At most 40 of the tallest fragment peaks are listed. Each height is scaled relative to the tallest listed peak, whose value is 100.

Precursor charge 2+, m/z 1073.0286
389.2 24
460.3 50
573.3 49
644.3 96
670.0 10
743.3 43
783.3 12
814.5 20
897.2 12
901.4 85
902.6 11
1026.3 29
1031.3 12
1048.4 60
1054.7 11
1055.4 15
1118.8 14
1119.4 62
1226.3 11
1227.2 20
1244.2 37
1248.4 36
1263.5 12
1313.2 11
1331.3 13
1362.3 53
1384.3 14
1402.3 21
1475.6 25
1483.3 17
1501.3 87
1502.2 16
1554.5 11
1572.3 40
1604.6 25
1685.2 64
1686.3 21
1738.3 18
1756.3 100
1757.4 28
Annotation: y3 (389.2) | y4 (460.3) | y5 (573.3) | y6 (644.3) | y7 (743.3) | y8 (814.5) | y9 (901.4) | y10 (1048.4) | y11 (1119.4) | y12 (1248.4) | y13 (1362.3) | y14 (1475.6) | y15 (1604.6) | b5 (670.0) | b6 (783.3) | b7 (897.2) | b8 (1026.3) | b10 (1244.2) | b11 (1331.3) | b12 (1402.3) | b13 (1501.3) | b14 (1572.3) | y10-17 (1031.3) | b10-18 (1226.3) | b10-17 (1227.2) | b11-18 (1313.2) | b12-18 (1384.3) | b14-18 (1554.5) | b13 isotope (1502.2)
ID: VDYYEINEAFSAVALANQK
Probability: 0.99
Modified residues: none
Theoretical neutral mass: 2144.0426 Da
Mass error: +0.0 ppm
Matched intensity: 76%
Bond coverage: 13 of 18
Measured neutral mass: 2144.043 Da
Order not fixed by the main ion series: V1-Y4, N17-K19

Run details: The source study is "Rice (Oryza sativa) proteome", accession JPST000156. The material is from Oryza sativa. The sample: material: undifferentiated cultured cells; extract: tryptic digest. The peptides result from digestion with trypsin. The mass spectrometer used for acquisition was LTQ Orbitrap. The fragment scans are low resolution (about ±0.5 m/z).